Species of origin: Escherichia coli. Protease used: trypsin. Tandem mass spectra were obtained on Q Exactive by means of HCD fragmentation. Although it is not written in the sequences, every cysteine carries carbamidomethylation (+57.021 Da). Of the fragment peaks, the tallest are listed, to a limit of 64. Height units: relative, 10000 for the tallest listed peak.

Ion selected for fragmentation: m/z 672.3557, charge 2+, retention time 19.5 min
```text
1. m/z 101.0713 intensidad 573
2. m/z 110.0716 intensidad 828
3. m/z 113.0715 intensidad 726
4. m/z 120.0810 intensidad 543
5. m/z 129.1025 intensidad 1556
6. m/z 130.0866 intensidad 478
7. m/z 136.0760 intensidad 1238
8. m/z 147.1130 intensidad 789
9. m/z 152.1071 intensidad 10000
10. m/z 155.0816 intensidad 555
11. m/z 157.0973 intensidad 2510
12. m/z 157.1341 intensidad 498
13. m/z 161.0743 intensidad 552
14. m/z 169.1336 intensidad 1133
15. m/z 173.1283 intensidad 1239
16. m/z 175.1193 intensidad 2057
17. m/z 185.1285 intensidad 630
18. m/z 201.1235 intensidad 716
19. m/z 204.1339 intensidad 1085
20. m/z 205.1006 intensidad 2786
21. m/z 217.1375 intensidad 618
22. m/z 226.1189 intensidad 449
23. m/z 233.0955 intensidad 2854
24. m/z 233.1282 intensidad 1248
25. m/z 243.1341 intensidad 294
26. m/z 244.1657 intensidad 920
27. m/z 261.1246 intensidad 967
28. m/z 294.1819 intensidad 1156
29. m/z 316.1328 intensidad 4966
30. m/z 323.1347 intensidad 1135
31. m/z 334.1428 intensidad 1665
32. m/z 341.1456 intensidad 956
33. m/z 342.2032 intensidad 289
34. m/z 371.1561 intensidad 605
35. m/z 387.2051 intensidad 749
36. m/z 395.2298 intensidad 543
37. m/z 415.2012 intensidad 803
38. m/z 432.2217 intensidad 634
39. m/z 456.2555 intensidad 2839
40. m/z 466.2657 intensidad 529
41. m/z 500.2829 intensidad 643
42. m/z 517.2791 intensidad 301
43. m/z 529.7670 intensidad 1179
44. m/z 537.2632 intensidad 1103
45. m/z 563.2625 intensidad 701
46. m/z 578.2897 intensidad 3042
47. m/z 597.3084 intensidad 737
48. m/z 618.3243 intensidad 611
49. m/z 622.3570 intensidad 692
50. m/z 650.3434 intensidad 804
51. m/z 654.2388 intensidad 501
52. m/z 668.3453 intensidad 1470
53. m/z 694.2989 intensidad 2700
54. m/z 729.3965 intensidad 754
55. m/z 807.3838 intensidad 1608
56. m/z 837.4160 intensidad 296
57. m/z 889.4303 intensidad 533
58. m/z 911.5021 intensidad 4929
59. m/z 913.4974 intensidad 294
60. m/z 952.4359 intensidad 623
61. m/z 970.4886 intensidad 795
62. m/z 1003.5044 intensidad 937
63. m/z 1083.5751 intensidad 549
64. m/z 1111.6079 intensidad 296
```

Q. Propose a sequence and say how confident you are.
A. TMTVPK(+68.03)TAMAPK (0.90)

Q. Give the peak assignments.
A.
* 147.1130 = y1
* 244.1657 = y2
* 517.2791 = y5
* 618.3243 = y6
* 911.5021 = y8
* 456.2555 = y8^2
* 1111.6079 = y10
* 233.0955 = b2
* 334.1428 = b3
* 129.1025 = y1-H2O
* 130.0866 = y1-NH3
* 316.1328 = b3-H2O
* 415.2012 = b4-H2O
* 205.1006 = a2
* 395.2298 = internal PK(+68.03)T
* 466.2657 = internal PK(+68.03)TA
* 597.3084 = internal PK(+68.03)TAM
* 668.3453 = internal PK(+68.03)TAMA

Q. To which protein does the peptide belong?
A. UPF0441 protein YgiB (ygiB, Q8XBP4), residues 176 to 187.

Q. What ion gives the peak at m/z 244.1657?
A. m/z 244.1657 is identified as y2, representing the last 2 residues (PK), charge 1+.

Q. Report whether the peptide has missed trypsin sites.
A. Count: 0.